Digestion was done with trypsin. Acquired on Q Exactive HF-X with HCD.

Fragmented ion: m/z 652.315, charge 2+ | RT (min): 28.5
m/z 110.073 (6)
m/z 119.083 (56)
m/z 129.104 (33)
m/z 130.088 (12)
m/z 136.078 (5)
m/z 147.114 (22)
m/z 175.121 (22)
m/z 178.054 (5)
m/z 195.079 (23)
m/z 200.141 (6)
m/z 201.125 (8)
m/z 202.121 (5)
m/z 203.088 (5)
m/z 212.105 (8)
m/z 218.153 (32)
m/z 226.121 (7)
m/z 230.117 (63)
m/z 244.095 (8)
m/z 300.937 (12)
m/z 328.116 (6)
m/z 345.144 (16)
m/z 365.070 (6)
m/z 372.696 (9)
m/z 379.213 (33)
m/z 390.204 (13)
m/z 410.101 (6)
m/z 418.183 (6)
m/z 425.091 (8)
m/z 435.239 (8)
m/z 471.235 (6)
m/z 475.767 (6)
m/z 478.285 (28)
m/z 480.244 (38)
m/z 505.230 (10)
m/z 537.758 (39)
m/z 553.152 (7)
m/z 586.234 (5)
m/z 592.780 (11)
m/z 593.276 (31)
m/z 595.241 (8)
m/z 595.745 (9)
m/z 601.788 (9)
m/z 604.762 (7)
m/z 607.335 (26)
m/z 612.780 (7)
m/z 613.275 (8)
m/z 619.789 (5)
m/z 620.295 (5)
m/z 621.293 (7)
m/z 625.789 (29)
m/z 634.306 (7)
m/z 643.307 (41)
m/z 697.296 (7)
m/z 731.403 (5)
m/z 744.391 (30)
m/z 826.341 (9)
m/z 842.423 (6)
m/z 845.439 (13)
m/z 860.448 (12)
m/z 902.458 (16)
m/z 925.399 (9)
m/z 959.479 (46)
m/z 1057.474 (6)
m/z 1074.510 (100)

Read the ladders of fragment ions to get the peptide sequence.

Precursor m/z 652.315 at 2+ works out to 1302.615 Da neutral mass.

Take water plus a proton (19.018) as the start and read the y series from the C-terminus:
y1 175.121: +156.103 = R
y3 379.213: +204.092 = a gap that could be F + G
y4 478.285: +99.072 = V
y6 744.391: +266.106 = a gap that could be E + H
y7 845.439: +101.048 = T
y8 902.458: +57.019 = G
y9 959.479: +57.021 = G
y10 1074.510: +115.031 = D
From the final y ion to the whole peptide (MH+): 229.11 = a gap that could be Q + T

b ions: N-terminus first, starting mass one proton (1.007):
b2 230.117: +229.110 = a gap that could be Q + T
b3 345.144: +115.027 = D
b ion 697.296: +352.152 = an unresolved gap
b ion 826.341: +129.045 = E

Joining the ladders at b 697.296 and y 744.391: 137.06 = H

These singly charged ions give only part of the sequence: [gap 229.110]DGGTHEV[gap 204.092]R.

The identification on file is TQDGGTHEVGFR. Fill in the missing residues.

The gap of 229.110 is TQ, calculated 229.106.
The gap of 204.092 is GF, calculated 204.090.
Its calculated mass is 1302.595 Da, and the precursor gives 1302.615.

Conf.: 0.99
Labelled peaks: 175.121 y1, 379.213 y3, 478.285 y4, 744.391 y6, 372.696 y6^2, 845.439 y7, 902.458 y8, 959.479 y9, 480.244 y9^2, 1074.510 y10, 537.758 y10^2, 601.788 y11^2, 230.117 b2, 345.144 b3, 697.296 b7, 826.341 b8, 471.235 y9-H2O^2, 1057.474 y10-NH3, 592.780 y11-H2O^2, 593.276 y11-NH3^2, 212.105 b2-H2O, 328.116 b3-NH3, 202.121 a2, 643.307 prec-H2O^2, 244.095 int QD, 110.073 H immonium